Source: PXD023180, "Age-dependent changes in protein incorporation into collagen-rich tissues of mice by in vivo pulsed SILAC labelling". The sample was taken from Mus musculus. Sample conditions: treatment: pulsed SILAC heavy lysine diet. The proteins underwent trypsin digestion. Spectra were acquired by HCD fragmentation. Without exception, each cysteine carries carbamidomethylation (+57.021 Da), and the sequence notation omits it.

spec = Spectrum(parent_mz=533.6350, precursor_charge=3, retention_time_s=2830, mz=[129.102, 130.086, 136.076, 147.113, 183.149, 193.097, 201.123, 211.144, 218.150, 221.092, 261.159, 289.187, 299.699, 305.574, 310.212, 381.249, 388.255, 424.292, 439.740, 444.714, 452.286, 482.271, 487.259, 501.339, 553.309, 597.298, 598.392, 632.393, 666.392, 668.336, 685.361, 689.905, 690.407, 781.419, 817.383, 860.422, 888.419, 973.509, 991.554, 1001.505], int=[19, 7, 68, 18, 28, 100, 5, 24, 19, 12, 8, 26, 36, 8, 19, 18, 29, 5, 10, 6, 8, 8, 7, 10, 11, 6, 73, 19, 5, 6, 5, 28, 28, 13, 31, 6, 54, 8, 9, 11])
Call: GYDLRPDAIPIVAAK
Match probability: 99%
Other candidates: nothing close
Precursor mass error: +0.2 ppm | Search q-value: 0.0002 | From protein: Nebulin (Neb, A0A571BF58) | Protein positions: 1546-1560 | Taxon: Mus musculus
Assigned peaks: y1 = 147.113 | y2 = 218.150 | y3 = 289.187 | y4 = 388.255 | y5 = 501.339 | y6 = 598.392 | y6²⁺ = 299.699 | y12²⁺ = 632.393 | y13²⁺ = 689.905 | b2 = 221.092 | b7 = 817.383 | b8 = 888.419 | b8²⁺ = 444.714 | b9 = 1001.505 | y1-H2O = 129.102 | y1-NH3 = 130.086 | y2-NH3 = 201.123 | a2 = 193.097 | a8 = 860.422 | a9 = 973.509 | int(IP-CO) = 183.149 | int(IP) = 211.144 | int(PIV) = 310.212 | int(PIVA) = 381.249 | int(PIVAA) = 452.286 | int(DLRP) = 482.271 | Y immonium = 136.076 | y13²⁺ M+1 = 690.407